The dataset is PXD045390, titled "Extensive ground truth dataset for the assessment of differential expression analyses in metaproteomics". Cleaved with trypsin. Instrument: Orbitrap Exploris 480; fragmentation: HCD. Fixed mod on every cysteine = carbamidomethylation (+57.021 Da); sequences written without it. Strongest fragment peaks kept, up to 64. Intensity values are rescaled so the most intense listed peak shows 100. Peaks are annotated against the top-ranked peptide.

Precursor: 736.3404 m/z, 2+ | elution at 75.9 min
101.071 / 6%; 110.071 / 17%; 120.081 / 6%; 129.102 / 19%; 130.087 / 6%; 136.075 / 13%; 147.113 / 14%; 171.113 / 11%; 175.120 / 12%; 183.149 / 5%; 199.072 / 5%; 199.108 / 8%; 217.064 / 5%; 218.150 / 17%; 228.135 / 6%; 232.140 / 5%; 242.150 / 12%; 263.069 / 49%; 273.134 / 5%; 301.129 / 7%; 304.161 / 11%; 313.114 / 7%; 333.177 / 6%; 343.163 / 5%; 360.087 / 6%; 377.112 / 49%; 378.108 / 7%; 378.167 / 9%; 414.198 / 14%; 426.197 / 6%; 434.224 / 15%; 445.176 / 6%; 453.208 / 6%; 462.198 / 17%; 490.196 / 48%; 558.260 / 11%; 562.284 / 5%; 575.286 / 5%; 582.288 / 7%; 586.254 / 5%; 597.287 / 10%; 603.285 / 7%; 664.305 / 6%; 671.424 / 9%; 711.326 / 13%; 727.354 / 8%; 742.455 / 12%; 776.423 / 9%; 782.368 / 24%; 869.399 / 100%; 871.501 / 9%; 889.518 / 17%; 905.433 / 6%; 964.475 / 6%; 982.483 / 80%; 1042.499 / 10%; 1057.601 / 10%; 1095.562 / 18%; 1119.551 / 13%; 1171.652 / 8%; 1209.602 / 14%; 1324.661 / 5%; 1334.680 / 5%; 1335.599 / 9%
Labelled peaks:
y1	147.113
y2	218.150
y3	333.177
y4	434.224
y5	597.287
y6	711.326
y7	782.368
y8	869.399
y9	982.483
y10	1095.562
y11	1209.602
b2	263.069
b3	377.112
b4	490.196
b5	603.285
y1-H2O	129.102
y1-NH3	130.087
y8-H2O^2	426.197
y9-H2O	964.475
b2-CH4SO	199.072
b3-CH4SO	313.114
b3-NH3	360.087
b5-NH3	586.254
a4	462.198
a5	575.286
int. NL	228.135
int. DNL	343.163
Imm-Y	136.075
Shortlist:
- M[Oxidation]DNLLSANYTDAK | confident, 99%
Molecular formula: C61H98N16O24S; Mass error: +0.1 ppm; Share of listed intensity explained: 65%; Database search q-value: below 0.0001; Precursor neutral mass: 1470.666 Da